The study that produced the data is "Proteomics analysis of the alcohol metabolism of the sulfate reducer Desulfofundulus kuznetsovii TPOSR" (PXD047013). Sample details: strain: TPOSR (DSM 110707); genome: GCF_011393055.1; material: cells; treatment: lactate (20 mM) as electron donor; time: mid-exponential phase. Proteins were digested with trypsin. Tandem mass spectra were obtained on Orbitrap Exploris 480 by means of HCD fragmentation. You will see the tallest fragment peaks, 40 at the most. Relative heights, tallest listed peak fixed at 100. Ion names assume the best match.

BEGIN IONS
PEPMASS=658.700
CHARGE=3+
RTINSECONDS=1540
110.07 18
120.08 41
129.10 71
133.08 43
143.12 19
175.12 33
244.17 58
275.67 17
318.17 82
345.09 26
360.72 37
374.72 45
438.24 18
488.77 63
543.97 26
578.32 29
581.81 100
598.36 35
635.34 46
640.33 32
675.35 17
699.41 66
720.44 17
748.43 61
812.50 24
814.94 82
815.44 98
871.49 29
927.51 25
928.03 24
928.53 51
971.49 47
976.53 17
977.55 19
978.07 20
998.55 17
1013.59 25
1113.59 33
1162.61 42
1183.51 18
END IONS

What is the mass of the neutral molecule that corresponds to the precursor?
The value is 1973.078 Da, the product of (m/z − 1.00728) and 3.

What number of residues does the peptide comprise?
Number of residues: 19.

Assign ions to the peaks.
244.17 y2+ +PK; 598.36 y6+; 699.41 y7+ +T; 812.50 y8+ +I; 927.51 y9+ +D; 998.55 y10+ +A; 1113.59 y11+ +D; 578.32 b5+; 635.34 b6+ +G; 318.17 b6++; 748.43 b7+ +I; 374.72 b7++; 976.53 b9+ +LD; 488.77 b9++; 1162.61 b11+ +AD; 581.81 b11++; 129.10 y1-H2O+; 110.07 immonium H

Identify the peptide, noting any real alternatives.
1. RGHQVGILDADITGPSIPK (0.99)

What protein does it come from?
Iron-sulfur cluster carrier protein (SAMN02745219_02247, A0A1M6I8I4, Desulfofundulus thermosubterraneus), residues 67 to 85.

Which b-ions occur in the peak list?
b5, b6, b7, b9 and b11.